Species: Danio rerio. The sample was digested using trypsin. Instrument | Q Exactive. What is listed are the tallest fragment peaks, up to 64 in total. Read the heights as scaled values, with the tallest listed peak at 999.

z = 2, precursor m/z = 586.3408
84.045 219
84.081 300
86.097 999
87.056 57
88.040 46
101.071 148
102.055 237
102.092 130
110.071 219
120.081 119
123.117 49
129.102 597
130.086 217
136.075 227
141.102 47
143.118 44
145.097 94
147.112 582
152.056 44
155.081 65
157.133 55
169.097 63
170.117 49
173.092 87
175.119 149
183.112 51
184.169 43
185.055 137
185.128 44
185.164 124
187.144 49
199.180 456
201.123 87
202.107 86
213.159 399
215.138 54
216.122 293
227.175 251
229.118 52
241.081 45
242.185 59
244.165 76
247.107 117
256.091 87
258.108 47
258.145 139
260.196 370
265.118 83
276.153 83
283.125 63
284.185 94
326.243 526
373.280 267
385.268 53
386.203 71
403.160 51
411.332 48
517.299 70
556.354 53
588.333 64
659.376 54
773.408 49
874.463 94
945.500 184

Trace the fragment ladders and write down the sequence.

The precursor at m/z 586.3408, charge 2+, has a neutral mass of 1170.667 Da.

Stepping through the y ions from the C-terminus, beginning from water plus a proton (19.018):
y1 147.112: +128.094 = K
y? 517.299: +370.187 = a gap that this step does not resolve
y? 588.333: +71.034 = A
y? 659.376: +71.043 = A
y? 773.408: +114.032 = N
y? 874.463: +101.055 = T
y? 945.500: +71.037 = A
Interval from the last y ion to the full peptide (MH+): 226.17 = perhaps L/I + L/I

Result: <gap 226.17>ATNAA<gap 370.187>K, incomplete where a mass is shown.

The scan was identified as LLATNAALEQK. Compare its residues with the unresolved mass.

226.17: LL, 226.168 by calculation
370.187: LEQ, 370.185 by calculation
Whole peptide: calculated 1170.661 Da, measured 1170.667.

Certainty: high, 99%
Assignments:
ion	m/z
Imm-E-H2O	84.045
Imm-K-NH3	84.081
Imm-L/I	86.097
Imm-N	87.056
Imm-Q	101.071
Imm-E	102.055
y1-H2O	129.102
y1-NH3	130.086
y1	147.112
a2	199.180
b2	227.175
y2-NH3	258.145
y3-H2O	386.203
y4	517.299
y5	588.333
y6	659.376
y7	773.408
y8	874.463
y9	945.500